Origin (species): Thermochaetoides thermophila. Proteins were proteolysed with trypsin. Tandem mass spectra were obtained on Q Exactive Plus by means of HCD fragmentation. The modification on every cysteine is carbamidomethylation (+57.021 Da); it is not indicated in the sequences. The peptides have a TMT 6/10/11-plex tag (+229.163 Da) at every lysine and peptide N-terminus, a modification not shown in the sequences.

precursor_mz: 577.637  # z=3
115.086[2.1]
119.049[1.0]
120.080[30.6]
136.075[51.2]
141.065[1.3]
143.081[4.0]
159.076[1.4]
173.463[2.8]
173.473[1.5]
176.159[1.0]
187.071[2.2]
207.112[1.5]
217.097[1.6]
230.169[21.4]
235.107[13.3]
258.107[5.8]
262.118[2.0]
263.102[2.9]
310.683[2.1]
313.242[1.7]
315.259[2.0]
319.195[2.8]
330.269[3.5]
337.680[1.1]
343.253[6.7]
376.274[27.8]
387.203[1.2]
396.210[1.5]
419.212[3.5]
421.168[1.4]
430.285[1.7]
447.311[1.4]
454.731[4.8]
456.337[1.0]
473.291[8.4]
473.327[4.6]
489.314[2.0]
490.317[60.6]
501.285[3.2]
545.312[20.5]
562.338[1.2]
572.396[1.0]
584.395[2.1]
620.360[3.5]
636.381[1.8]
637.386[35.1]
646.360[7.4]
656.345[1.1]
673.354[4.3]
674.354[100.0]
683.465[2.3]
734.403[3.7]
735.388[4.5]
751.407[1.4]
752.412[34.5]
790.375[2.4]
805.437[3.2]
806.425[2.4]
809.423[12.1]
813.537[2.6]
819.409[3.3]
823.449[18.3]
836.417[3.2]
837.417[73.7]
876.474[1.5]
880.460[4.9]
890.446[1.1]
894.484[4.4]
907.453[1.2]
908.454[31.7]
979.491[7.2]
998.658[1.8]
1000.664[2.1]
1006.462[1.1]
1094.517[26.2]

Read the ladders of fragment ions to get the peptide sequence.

Precursor (3+) at m/z 577.637: neutral mass 1729.889 Da.

The y-ion series, read from the C-terminus, with a start of 19.018 (water plus a proton):
y1 376.274: +357.256 = K(+229.16)
y2 490.317: +114.043 = N
y3 637.386: +147.069 = F
y4 752.412: +115.026 = D
y5 823.449: +71.037 = A
y6 894.484: +71.035 = A
Last y -> MH+ (whole peptide): 836.41 = a gap, not read here

b ions read from the N-terminal end; the starting point is a proton (1.007):
b1 343.253: +342.246 = L/I with the terminal +229.16
b2 430.285: +87.032 = S
b3 545.312: +115.027 = D
b4 674.354: +129.042 = E
b5 837.417: +163.063 = Y
b6 908.454: +71.037 = A
b7 979.491: +71.037 = A
b8 1094.517: +115.026 = D
From the last b ion to the whole peptide (MH+, less water): 618.37 = a gap, not read here

ISDEYAADFNK matches; calculated mass 1729.893 Da. These steps cannot tell L from I.

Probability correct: 99%
Fragment ions: 115.086: internal AA-28; 120.080: imm. F; 136.075: imm. Y; 143.081: internal AA; 159.076: internal AD-28; 187.071: internal AD; 207.112: internal YA-28; 230.169: tag ion; 235.107: internal YA; 258.107: internal AAD; 262.118: internal FN; 263.102: internal DF; 310.683: y3-17^2; 315.259: a1; 319.195: y3^2; 343.253: b1; 376.274: y1; 421.168: internal YAAD; 430.285: b2; 473.291: y2-17; 490.317: y2; 545.312: b3; 620.360: y3-17; 637.386: y3; 646.360: a4; 656.345: b4-18; 674.354: b4; 734.403: y4-18; 735.388: y4-17; 752.412: y4; 805.437: y5-18; 806.425: y5-17; 809.423: a5; 819.409: b5-18; 823.449: y5; 837.417: b5; 876.474: y6-18; 880.460: a6; 890.446: b6-18; 894.484: y6; 908.454: b6; 979.491: b7; 1094.517: b8